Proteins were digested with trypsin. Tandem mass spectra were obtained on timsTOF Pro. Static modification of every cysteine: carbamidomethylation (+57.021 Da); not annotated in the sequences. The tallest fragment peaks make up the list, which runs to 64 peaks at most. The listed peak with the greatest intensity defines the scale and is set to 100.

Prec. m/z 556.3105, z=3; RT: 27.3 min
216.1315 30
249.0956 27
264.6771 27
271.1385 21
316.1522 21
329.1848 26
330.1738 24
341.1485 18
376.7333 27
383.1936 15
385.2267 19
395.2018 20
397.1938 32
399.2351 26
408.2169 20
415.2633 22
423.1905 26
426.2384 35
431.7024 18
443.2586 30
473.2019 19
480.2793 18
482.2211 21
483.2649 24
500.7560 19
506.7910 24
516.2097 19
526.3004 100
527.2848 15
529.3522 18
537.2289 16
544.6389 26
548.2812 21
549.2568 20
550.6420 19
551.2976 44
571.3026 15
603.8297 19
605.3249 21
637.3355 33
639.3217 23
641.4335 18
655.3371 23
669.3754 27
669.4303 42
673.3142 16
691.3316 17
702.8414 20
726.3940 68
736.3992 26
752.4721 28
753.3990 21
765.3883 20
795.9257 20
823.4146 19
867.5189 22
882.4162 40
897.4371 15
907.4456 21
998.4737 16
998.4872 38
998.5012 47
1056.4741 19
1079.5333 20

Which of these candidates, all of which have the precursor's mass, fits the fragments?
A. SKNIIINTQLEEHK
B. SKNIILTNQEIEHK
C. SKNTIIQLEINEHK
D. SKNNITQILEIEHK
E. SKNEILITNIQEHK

Select B (SKNIILTNQEIEHK). Matches among the b and y ions: 9 for A, 11 for B, 4 for C, 7 for D and 5 for E.

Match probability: 0.99
Ions assigned: 216.1315 = b2, 330.1738 = b3, 376.7333 = b7-H2O^2+, 383.1936 = y6-H2O^2+, 395.2018 = y3-H2O, 415.2633 = a4, 426.2384 = b4-NH3, 443.2586 = b4, 506.7910 = b9^2+, 526.3004 = y4, 603.8297 = y10-H2O^2+, 637.3355 = y5-H2O, 641.4335 = a6, 655.3371 = y5, 669.3754 = y11^2+, 669.4303 = b6, 726.3940 = y12^2+, 752.4721 = b7-H2O, 765.3883 = y6-H2O, 897.4371 = y7, 998.4872 = y8